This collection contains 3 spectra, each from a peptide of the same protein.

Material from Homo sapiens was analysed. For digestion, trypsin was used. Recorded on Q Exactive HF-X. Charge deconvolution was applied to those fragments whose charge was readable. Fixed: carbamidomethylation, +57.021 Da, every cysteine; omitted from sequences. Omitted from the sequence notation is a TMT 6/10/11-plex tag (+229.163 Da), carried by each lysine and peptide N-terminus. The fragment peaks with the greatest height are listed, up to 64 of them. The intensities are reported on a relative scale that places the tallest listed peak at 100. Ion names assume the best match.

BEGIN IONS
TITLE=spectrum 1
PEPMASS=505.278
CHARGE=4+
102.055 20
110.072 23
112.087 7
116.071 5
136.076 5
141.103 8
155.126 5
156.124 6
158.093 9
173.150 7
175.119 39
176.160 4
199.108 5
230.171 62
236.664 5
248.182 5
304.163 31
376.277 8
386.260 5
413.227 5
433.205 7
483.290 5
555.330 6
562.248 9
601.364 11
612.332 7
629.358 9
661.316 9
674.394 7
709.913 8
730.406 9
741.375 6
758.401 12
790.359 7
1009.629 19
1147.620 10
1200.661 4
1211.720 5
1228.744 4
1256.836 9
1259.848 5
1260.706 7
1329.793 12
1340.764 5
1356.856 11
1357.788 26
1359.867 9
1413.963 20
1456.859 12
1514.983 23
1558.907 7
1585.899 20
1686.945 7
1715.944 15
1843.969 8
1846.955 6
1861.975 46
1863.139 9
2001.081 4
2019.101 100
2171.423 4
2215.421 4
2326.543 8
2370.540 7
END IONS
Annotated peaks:
m/z 102.055: imm E
m/z 112.087: imm R-17
m/z 158.093: y1-17
m/z 175.119: y1
m/z 230.171: whole tag
m/z 304.163: y2
m/z 433.205: y3
m/z 483.290: b2-17
m/z 562.248: y4
m/z 601.364: a3
m/z 612.332: b3-17
m/z 629.358: b3
m/z 661.316: y5
m/z 730.406: a4
m/z 741.375: b4-17
m/z 758.401: b4
m/z 790.359: y6
m/z 1147.620: y7
m/z 1211.720: b6-17
m/z 1228.744: b6
m/z 1260.706: y8
m/z 1329.793: a7
m/z 1340.764: b7-17
m/z 1357.788: b7
m/z 1456.859: b8
m/z 1585.899: b9
Top hit: RNEELKEVEEER
How sure: 99%

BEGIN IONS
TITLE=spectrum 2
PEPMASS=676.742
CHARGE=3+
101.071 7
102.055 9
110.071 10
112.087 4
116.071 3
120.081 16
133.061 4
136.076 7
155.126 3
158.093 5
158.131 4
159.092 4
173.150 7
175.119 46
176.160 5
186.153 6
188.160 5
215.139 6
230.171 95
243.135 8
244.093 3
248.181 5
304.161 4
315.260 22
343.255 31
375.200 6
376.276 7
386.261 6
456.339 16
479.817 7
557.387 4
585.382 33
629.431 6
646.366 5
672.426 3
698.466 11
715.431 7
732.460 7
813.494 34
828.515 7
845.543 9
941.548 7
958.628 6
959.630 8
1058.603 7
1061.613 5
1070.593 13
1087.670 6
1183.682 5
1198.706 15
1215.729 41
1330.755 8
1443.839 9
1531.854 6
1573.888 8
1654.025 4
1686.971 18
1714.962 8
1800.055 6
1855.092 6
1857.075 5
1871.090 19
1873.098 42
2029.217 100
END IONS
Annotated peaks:
m/z 101.071: imm Q
m/z 102.055: imm E
m/z 112.087: imm R-17
m/z 158.093: y1-17
m/z 175.119: y1
m/z 215.139: int(LE-28)
m/z 230.171: whole tag
m/z 243.135: int(LE)
m/z 244.093: int(DQ)
m/z 304.161: y2
m/z 315.260: a1
m/z 343.255: b1
m/z 375.200: y3
m/z 456.339: b2
m/z 479.817: y6^2+
m/z 557.387: a3
m/z 585.382: b3
m/z 698.466: b4
m/z 715.431: y4-17
m/z 732.460: y4
m/z 813.494: b5
m/z 828.515: y5-17
m/z 845.543: y5
m/z 941.548: b6
m/z 958.628: y6
m/z 1070.593: b7
m/z 1087.670: y7
m/z 1183.682: b8
m/z 1198.706: y8-17
m/z 1215.729: y8
m/z 1330.755: y9
m/z 1443.839: y10
m/z 1654.025: b10
Top hit: ILELDQELIKAER
How sure: 99%

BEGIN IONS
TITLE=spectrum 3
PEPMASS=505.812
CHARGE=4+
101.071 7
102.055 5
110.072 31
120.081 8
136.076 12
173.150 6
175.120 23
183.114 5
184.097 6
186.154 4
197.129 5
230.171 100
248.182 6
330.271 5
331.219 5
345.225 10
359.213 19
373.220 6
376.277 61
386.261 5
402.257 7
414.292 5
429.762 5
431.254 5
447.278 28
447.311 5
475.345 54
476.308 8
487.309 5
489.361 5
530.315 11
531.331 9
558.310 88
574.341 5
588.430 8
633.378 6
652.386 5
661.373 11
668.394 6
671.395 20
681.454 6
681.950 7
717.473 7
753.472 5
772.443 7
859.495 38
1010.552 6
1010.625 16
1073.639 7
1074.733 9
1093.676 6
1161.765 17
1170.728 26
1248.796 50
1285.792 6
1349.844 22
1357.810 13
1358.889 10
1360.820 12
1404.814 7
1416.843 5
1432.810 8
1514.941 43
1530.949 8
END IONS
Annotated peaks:
m/z 101.071: imm Q
m/z 102.055: imm E
m/z 230.171: whole tag
m/z 331.219: a1
m/z 359.213: b1
m/z 376.277: y1
m/z 402.257: a2
m/z 475.345: y2
m/z 487.309: int(KE)
m/z 530.315: a3
m/z 558.310: b3
m/z 574.341: int(SKE)
m/z 588.430: y3
m/z 633.378: int(TSSK)
m/z 652.386: b8^2+
m/z 661.373: int(SSKE)
m/z 671.395: b4
m/z 717.473: y4
m/z 772.443: b5
m/z 1010.625: precursor^2+
m/z 1074.733: y5
m/z 1161.765: y6
m/z 1248.796: y7
m/z 1349.844: y8
m/z 1404.814: a9
m/z 1432.810: b9
Top hit: EAQLTSSKEIVK
How sure: 99%

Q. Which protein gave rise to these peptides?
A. DNA repair protein RAD50 (RAD50, Q92878).

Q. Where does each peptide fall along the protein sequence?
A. EAQLTSSKEIVK (231-242), ILELDQELIKAER (474-486), RNEELKEVEEER (1027-1038).

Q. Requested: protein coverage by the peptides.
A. Coverage 3% (37/1312 residues).